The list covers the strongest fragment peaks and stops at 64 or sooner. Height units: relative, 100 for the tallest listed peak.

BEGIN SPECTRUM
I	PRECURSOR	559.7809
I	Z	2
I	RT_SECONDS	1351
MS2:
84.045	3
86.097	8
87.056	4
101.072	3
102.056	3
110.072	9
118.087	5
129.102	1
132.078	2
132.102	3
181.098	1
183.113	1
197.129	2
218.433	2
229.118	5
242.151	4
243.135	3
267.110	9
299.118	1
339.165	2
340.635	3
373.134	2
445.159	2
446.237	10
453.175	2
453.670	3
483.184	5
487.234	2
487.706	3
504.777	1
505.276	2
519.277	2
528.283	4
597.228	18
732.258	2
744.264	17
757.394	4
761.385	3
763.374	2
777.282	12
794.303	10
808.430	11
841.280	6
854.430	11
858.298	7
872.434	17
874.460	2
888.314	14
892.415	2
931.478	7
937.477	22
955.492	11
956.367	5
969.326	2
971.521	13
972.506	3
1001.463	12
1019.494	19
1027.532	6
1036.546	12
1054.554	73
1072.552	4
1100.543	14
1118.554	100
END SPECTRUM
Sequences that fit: {"M(+15.99)PIRKDDEV": 0.90}
Molecular formula: C46H79N13O17S
Calculated mass: 1117.5438 Da
Precursor error: +3.1 ppm
Intensity explained: 40%
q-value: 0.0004
Measured neutral mass: 1117.547 Da
Order taken from the database: R4-D6
Fragment annotation:
y1 +V	118.087
y6	761.385
y7 +I	874.460
y8 +P	971.521
b6	757.394
b7 +D	872.434
b8 +E	1001.463
y2-H2O	229.118
b2-CH4SO	181.098
b7-CH4SO	808.430
b7-H2O	854.430
b8-CH4SO	937.477
prec	1118.554
E-H2O immonium	84.045
L/I immonium	86.097
E immonium	102.056

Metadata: Source organism: Homo sapiens. Note that the peptides were measured with no protease digestion. The mass spectrometer used for acquisition was orbitrap.